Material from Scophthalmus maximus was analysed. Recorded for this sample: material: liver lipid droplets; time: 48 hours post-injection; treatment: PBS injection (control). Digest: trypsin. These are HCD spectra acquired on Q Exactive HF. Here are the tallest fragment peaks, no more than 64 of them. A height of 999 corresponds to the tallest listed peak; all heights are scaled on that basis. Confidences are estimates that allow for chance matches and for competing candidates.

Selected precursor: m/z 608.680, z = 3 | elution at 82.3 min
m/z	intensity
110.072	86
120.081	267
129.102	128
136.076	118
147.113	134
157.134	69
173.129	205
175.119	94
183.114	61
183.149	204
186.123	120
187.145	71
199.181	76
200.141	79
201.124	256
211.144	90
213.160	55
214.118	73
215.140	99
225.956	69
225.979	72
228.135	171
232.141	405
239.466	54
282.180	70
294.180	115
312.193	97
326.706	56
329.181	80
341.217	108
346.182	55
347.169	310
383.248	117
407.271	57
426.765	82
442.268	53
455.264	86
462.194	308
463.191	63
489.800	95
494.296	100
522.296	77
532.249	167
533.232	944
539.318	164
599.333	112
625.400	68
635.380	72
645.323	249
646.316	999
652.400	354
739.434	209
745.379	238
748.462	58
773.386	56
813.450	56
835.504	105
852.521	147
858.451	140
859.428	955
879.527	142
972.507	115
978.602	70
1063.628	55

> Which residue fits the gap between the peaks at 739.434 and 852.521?
A difference of 113.087 is observed; it matches leucine or isoleucine (L/I), residue mass 113.084.

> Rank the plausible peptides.
LSPITINLINVLADN[Deamidated]GR
Estimated confidence: high

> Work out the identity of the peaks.
y(1)+ 175.12, y(2)+ 232.14, y(3)+ 347.17, y(4)+ 462.19, y(5)+ 533.23, y(6)+ 646.32, y(7)+ 745.38, y(8)+ 859.43, y(9)+ 972.51, b(2)+ 201.12, b(7)+ 739.43, b(8)+ 852.52, b(2)-H2O+ 183.11, b(5)-H2O+ 494.30, a(2)+ 173.13, int PI-CO 183.15, int NV-CO 186.12, int IT-CO 187.15, int IN-CO 200.14, int PI 211.14, int VL 213.16, int NV 214.12, int IT 215.14, int IN 228.14, int PIT-H2O 294.18, int PIT 312.19, int TIN 329.18, int INL 341.22, int ITIN 442.27, int NLIN 455.26, int PITIN 539.32, int PITINL 652.40

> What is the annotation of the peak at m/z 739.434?
m/z 739.434 represents b(7)+, namely the first 7 residues (LSPITIN), charge 1+.

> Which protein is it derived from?
ATP synthase peripheral stalk subunit OSCP, mitochondrial (atp5po, A0A2U9C7U9), residues 131 to 147; it is shared, with other genes numbering 1.

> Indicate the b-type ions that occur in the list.
b2, b7 and b8.

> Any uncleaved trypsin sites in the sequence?
No.